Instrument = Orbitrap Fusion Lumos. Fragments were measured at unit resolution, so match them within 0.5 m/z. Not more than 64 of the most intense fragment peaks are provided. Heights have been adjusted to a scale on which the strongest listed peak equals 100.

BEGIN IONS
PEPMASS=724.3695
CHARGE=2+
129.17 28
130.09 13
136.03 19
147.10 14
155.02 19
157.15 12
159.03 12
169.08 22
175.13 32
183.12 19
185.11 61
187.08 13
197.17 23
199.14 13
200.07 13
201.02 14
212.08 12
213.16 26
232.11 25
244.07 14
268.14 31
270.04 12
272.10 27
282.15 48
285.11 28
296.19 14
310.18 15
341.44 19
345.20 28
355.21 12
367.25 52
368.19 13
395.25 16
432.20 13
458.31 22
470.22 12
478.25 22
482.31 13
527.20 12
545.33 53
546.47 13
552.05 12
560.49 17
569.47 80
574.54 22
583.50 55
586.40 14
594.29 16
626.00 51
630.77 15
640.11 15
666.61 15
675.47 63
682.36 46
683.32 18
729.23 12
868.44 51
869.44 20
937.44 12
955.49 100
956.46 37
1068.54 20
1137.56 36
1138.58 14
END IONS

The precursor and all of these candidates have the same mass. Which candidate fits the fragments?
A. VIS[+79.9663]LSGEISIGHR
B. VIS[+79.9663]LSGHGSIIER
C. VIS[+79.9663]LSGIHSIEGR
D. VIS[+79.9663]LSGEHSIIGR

Answer D: VIS[+79.9663]LSGEHSIIGR. The matched b and y ions number 10 for A, 6 for B, 7 for C and 13 for D.

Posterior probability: 98%
Ions assigned: 157.15 y1-H2O, 175.13 y1, 185.11 a2, 213.16 b2, 232.11 y2, 282.15 b3-H3PO4, 345.20 y3, 395.25 b4-H3PO4, 458.31 y4, 478.25 y9++, 482.31 b5-H3PO4, 545.33 y5, 546.47 y5 13C, 569.47 y11-H3PO4++, 626.00 y12-H3PO4++, 675.47 precursor-H3PO4++, 682.36 y6, 683.32 y6 13C, 868.44 y8, 869.44 y8 13C, 937.44 y9-H2O, 955.49 y9, 956.46 y9 13C, 1068.54 y10, 1137.56 y11-H3PO4, 1138.58 y11-H3PO4 13C